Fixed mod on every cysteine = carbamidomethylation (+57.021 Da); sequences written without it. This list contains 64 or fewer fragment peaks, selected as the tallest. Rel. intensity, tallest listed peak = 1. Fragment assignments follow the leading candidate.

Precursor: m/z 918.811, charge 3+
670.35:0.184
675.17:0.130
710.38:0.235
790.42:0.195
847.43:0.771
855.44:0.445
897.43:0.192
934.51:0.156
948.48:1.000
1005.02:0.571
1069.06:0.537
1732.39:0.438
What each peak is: nothing assigned
Ranking: no reliable match
Measured neutral mass: 2753.411 Da

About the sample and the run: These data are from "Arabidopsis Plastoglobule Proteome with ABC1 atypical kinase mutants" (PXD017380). Organism of origin: Arabidopsis thaliana. Sample conditions: strain: Col-0; time: 2.5 weeks growth; medium: soil, 16 hour photoperiod. Cleavage enzyme: trypsin. Acquisition instrument: Q Exactive.